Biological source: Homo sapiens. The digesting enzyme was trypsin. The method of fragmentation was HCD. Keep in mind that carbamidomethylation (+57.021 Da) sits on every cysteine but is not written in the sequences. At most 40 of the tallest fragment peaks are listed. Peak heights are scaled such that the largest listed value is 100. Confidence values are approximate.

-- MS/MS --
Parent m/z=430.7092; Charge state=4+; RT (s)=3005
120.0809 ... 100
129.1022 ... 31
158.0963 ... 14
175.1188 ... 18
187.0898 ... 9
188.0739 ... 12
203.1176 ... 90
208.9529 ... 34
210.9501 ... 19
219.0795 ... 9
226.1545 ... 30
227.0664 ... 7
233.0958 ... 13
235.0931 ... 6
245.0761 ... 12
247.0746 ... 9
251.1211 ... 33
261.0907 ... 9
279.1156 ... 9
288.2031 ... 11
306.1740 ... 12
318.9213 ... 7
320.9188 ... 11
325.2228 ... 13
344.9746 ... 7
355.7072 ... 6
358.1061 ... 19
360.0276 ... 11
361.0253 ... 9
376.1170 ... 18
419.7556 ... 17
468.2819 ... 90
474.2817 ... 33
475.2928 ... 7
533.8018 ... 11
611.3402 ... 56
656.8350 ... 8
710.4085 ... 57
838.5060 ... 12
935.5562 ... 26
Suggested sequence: FMEDMMPKVHWLR (confidence 0.99)
Modified residues: none; Calculated mass: 1718.8095 Da; Error: -1.1 ppm; Share of listed intensity explained: 70%; Cleavages seen: 10 of 12; Order not shown by the fragments: F1-M2, D4-M5
What each peak is:
| m/z | ion |
|---|---|
| 175.1188 | y1+ |
| 288.2031 | y2+ |
| 474.2817 | y3+ |
| 611.3402 | y4+ |
| 306.1740 | y4++ |
| 710.4085 | y5+ |
| 355.7072 | y5++ |
| 838.5060 | y6+ |
| 419.7556 | y6++ |
| 935.5562 | y7+ |
| 468.2819 | y7++ |
| 533.8018 | y8++ |
| 656.8350 | y10++ |
| 279.1156 | b2+ |
| 251.1211 | a2+ |
| 219.0795 | int(DM-CO) |
| 226.1545 | int(PK) |
| 227.0664 | int(ED-H2O) |
| 233.0958 | int(ME-CO) |
| 245.0761 | int(ED) |
| 247.0746 | int(DM) |
| 261.0907 | int(ME) |
| 325.2228 | int(PKV) |
| 358.1061 | int(MED-H2O) |
| 376.1170 | int(MED) |
| 120.0809 | imm F |